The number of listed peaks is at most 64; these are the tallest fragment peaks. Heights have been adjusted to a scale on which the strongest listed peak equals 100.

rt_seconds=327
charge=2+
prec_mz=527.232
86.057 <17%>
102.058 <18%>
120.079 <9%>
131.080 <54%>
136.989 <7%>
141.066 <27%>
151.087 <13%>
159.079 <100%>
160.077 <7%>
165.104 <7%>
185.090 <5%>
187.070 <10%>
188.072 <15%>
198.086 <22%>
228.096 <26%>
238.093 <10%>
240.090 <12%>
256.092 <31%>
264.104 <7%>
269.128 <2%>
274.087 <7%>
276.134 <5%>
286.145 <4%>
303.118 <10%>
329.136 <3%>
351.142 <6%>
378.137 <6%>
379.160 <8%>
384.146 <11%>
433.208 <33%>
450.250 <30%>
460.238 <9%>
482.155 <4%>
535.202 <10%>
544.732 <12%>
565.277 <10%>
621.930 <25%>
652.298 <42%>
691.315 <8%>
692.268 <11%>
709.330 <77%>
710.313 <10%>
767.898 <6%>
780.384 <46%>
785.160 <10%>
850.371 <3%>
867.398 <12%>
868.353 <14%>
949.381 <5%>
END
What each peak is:
450.250	y3
565.277	y4
652.298	y5
709.330	y6
780.384	y7
867.398	y8
187.070	b2
286.145	y2-NH3
691.315	y6-H2O
850.371	y8-NH3
256.092	b3-H2O
384.146	b5-H2O
159.079	a2
276.134	FQ internal
120.079	Imm-F
Top candidate: DASAGSDFQR (99%)
Mods: none | Elemental formula: C42H64N14O18 | Share of listed intensity explained: 48% | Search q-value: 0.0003 | From protein: L-lactate dehydrogenase (LOC411187, A0A7M7MKW7) | Organism: Apis mellifera

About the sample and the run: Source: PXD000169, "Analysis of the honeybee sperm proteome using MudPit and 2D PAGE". Sample: Apis mellifera. The study catalogues the proteins of honeybee sperm. Sperm was separated from seminal fluid of pooled ejaculates from sexually mature males and analysed by 2D PAGE with LC-MS of spots and by gel-free MudPIT. The enzyme used for digestion was trypsin.